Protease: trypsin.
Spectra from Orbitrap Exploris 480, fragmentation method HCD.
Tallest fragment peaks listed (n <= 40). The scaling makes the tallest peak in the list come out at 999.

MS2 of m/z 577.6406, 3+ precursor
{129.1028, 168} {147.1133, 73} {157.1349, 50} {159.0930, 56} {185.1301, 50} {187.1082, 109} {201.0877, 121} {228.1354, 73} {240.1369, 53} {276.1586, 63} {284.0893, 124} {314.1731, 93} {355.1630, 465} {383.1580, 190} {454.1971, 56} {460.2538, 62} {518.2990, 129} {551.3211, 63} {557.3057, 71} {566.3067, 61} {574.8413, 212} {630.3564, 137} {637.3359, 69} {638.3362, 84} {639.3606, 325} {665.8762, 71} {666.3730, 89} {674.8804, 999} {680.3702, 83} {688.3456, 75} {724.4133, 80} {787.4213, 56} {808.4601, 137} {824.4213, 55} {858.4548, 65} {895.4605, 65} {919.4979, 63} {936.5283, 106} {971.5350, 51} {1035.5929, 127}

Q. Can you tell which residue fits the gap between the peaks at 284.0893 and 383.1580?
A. The residue matching the gap of 99.0687 is valine (V), residue mass 99.0684.

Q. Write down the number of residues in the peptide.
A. The peptide has 15 residues.

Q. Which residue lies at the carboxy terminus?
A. That is lysine (K).

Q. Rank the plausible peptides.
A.
1. [Gln->pyro-Glu]-QGDVAEIVQKEFKEK, 99%

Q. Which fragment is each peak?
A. 129.1028 y1-H2O | 147.1133 y1 | 201.0877 internal AE | 228.1354 internal VQ | 276.1586 y2 | 284.0893 b3 | 314.1731 internal AEI | 355.1630 a4 | 383.1580 b4 | 454.1971 b5 | 460.2538 y7-NH3(2+) | 518.2990 y8(2+) | 551.3211 y4 | 574.8413 y9(2+) | 630.3564 y10-H2O(2+) | 639.3606 y10(2+) | 665.8762 y11-H2O(2+) | 666.3730 y11-NH3(2+) | 674.8804 y11(2+) | 680.3702 y5 | 724.4133 y12(2+) | 808.4601 y6 | 919.4979 y7-NH3 | 936.5283 y7 | 1035.5929 y8

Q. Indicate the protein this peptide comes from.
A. NADH:ubiquinone reductase (H+-translocating) (DEACI_0615, A0A8S0WF70), residues 129 to 143.

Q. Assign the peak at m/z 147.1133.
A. At m/z 147.1133 the ion is y1, which denotes the last residue (K), charge 1+.

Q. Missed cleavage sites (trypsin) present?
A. 2, after K10 and K13.

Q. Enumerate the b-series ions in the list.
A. b3, b4 and b5.